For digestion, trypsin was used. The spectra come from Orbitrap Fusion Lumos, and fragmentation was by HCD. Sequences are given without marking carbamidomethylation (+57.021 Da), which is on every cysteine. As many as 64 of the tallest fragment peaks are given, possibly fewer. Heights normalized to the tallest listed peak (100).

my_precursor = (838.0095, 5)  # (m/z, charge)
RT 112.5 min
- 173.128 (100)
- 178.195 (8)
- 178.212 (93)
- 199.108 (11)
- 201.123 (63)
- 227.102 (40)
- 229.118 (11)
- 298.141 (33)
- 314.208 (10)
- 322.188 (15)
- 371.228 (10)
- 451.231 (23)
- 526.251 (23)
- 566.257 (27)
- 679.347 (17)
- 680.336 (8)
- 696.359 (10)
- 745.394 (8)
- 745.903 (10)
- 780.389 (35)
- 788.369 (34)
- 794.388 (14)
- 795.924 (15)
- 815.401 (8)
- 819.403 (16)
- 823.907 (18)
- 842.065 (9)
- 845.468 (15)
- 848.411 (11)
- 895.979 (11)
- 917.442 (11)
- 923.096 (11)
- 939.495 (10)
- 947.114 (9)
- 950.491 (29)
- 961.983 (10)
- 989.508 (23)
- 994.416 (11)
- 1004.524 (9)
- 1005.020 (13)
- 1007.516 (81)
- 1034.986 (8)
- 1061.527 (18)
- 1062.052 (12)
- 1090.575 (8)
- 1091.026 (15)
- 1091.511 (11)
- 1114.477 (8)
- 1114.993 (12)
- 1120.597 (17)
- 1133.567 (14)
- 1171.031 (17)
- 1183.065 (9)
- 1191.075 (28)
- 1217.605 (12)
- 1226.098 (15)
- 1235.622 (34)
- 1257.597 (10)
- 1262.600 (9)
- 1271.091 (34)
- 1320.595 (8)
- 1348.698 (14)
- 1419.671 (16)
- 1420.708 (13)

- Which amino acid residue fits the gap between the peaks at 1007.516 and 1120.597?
  Peak-to-peak difference 113.081; matches leucine or isoleucine (L/I), residue mass 113.084.

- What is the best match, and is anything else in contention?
  TVIGPDGHKEVTKEVVTSEDGSDCPEAIDLGIGTLDEFR [very strong]

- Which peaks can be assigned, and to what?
  173.128 a2
1007.516 y9
201.123 b2
227.102 internal PE
780.389 y6
1271.091 b24^2+
1235.622 y11
298.141 internal PEA
950.491 y8
1191.075 b23^2+
566.257 y4
989.508 y9-H2O
526.251 internal PEAID
451.231 y3
1061.527 b20^2+
679.347 y5
1120.597 y10
819.403 y7-H2O
1419.671 b27^2+
795.924 b15^2+
845.468 b16^2+
322.188 y2
794.388 b23^3+
1133.567 b22^2+
1348.698 y12
1217.605 b12-NH3
229.118 internal EV
923.096 b26^3+
199.108 internal PE-CO
895.979 b17^2+
314.208 b3
371.228 b4
939.495 b18^2+
1262.600 b24-NH3^2+

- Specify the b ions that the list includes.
  b2, b3, b4, b15, b16, b17, b18, b20, b22, b23, b24, b26 and b27.

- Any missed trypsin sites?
  Yes, 2; the enzyme did not cut after K9 and K13.

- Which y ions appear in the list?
  y2, y3, y4, y5, y6, y8, y9, y10, y11 and y12.

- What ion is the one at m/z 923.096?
  The peak at m/z 923.096 is assigned to b26^3+, which represents the first 26 residues (TVIGPDGHKEVTKEVVTSEDGSDCPE), charge 3+.